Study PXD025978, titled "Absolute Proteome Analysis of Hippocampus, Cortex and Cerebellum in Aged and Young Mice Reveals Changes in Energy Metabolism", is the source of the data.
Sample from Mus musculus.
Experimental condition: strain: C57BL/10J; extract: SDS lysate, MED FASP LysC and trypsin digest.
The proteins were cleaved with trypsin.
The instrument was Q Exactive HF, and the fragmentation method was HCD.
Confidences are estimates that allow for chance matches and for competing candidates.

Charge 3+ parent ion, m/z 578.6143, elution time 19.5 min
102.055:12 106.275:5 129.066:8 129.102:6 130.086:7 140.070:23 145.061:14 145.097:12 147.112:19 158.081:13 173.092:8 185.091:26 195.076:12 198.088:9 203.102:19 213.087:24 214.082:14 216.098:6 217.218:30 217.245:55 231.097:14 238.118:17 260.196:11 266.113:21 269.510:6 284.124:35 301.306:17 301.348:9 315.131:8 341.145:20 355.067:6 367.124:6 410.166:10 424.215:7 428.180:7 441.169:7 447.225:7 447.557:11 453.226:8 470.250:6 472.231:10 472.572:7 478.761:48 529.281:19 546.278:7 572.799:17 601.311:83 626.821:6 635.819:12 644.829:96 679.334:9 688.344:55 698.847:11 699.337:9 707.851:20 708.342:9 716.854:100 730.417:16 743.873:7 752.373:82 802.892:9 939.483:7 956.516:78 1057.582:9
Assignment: ETAGSSGSTPEGREQLK (confidence 99%)
Matched intensity: 70%
Cleavages seen: 12 of 16
Protein: Spermatogenesis-defective protein 39 homolog (Vipas39, Q8BGQ1)
Position in protein: 73-89
Species: Mus musculus
Neutral mass: 1732.821 Da
Residues the ladder does not order: P10-E11, G12-Q15
Ions assigned:
| m/z | ion |
|---|---|
| 102.06 | a1 |
| 129.07 | int AG |
| 129.10 | y1-H2O |
| 130.09 | y1-NH3 |
| 145.06 | int GS |
| 145.10 | int TA-CO |
| 147.11 | y1 |
| 173.09 | int TA |
| 198.09 | int AGS-H2O |
| 203.10 | a2 |
| 213.09 | b2-H2O |
| 216.10 | int AGS |
| 231.10 | b2 |
| 260.20 | y2 |
| 284.12 | b3-H2O |
| 341.15 | b4-H2O |
| 428.18 | b5-H2O |
| 470.25 | y8-NH3 2+ |
| 478.76 | y8 2+ |
| 529.28 | y9 2+ |
| 572.80 | y10 2+ |
| 601.31 | y11 2+ |
| 635.82 | y12-H2O 2+ |
| 644.83 | y12 2+ |
| 679.33 | y13-H2O 2+ |
| 688.34 | y13 2+ |
| 707.85 | y14-H2O 2+ |
| 708.34 | y14-NH3 2+ |
| 716.85 | y14 2+ |
| 730.42 | y6 |
| 752.37 | y15 2+ |
| 802.89 | y16 2+ |
| 939.48 | y8-NH3 |
| 956.52 | y8 |